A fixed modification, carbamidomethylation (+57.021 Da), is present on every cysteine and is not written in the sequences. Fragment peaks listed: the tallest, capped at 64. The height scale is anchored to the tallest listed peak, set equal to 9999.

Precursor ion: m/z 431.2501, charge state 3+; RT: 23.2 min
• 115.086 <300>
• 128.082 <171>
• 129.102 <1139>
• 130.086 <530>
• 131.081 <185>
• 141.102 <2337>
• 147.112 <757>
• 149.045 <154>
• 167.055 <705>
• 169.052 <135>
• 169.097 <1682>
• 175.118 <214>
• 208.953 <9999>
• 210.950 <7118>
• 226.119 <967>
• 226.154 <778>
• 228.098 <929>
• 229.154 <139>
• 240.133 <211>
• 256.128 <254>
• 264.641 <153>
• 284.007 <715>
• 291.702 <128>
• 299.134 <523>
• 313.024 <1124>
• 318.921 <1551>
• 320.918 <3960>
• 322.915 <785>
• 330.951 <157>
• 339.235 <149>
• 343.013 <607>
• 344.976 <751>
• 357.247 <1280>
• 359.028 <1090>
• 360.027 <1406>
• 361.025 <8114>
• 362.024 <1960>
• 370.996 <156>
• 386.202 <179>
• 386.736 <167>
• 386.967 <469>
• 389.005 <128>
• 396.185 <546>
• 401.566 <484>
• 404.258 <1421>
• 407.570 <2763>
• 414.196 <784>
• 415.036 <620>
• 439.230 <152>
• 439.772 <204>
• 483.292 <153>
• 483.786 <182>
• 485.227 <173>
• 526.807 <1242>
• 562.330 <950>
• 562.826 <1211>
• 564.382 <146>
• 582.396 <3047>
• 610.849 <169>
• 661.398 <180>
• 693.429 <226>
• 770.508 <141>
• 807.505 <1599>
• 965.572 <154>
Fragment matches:
| m/z | ion |
|---|---|
| 147.112 | y1 +K |
| 357.247 | y3 +PL |
| 582.396 | y5 +PK |
| 291.702 | y5(2+) |
| 807.505 | y7 +PQ |
| 404.258 | y7(2+) |
| 439.772 | y8(2+) +A |
| 965.572 | y9 +S |
| 483.292 | y9(2+) |
| 526.807 | y10(2+) +S |
| 562.330 | y11(2+) +A |
| 610.849 | y12(2+) +P |
| 407.570 | y12(3+) |
| 169.097 | b2 +AP |
| 240.133 | b3 +A |
| 414.196 | b5 +SS |
| 485.227 | b6 +A |
| 129.102 | y1-H2O |
| 130.086 | y1-NH3 |
| 339.235 | y3-H2O |
| 693.429 | y6-NH3 |
| 396.185 | b5-H2O |
| 141.102 | a2 |
| 386.202 | a5 |
| 256.128 | internal PAS |
| 661.398 | internal PQPKPL |
| 562.826 | y11(2+) iso1 |
Best match: APASSAPQPKPLK
ID confidence: 0.99
PTMs: none; Monoisotopic mass: 1290.7296 Da; Intensity explained: 33%; Taxon: Homo sapiens; Observed mass: 1290.728 Da; Order not fixed by the main ion series: P7-Q8, P9-K10, P11-L12

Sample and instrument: Sample origin: Homo sapiens. The proteins were cleaved with trypsin. The data were collected using HCD fragmentation.